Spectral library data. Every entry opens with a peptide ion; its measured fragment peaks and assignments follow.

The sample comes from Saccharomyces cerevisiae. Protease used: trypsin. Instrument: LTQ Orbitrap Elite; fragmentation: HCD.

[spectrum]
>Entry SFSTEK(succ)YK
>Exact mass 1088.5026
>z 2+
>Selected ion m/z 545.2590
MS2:
120.082|75 "imm. F"
120.611|37
121.672|34
134.535|38
139.301|36
170.096|40
207.113|915 "a(2)"
226.897|42
233.316|37
235.108|322 "b(2)"
248.378|38
256.212|49
259.475|43
308.957|40
310.179|88 "y(2)"
352.158|36
358.072|40
423.624|38
434.286|43
437.245|127
536.263|45 "p-H2O^2"
538.287|47 "y(3)"
610.954|42
628.362|41
662.850|47
667.334|93 "y(4)"
719.389|131
758.389|43
768.374|179 "y(5)"
855.410|1000 "y(6)"
908.356|41
921.681|65
982.112|40
Confidence in the match: 95%
Alternatives: SFSTEKYK(succ) (5%)